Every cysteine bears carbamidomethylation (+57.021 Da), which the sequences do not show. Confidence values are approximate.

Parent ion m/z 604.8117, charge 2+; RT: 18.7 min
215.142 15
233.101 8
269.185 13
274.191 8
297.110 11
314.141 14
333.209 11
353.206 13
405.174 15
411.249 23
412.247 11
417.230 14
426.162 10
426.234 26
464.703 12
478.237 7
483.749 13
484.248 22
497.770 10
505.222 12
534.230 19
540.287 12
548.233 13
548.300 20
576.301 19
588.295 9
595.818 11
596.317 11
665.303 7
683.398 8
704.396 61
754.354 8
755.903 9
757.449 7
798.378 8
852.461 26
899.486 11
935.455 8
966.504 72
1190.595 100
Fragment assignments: 966.504 y8, 704.396 y6, 426.234 y7++, 411.249 y3, 548.300 y4, 215.142 a2, 483.749 y8++, 505.222 b4, 540.287 y9++, 595.818 parent-H2O++, 596.317 parent-H2O++ iso1, 588.295 y5-NH3, 274.191 y2, 935.455 b8, 798.378 b7
Likeliest peptide: ELDFVGHHVR
How sure: secure, 99%
Modifications: none
Chemical formula: C54H81N17O15
Explained intensity: 43%
Measured neutral mass: 1207.609 Da

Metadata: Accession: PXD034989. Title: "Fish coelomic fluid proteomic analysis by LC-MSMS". Experimental condition: organism: Oncorhynchus mykiss. The peptides come from proteins digested with trypsin. MS instrument: timsTOF Pro.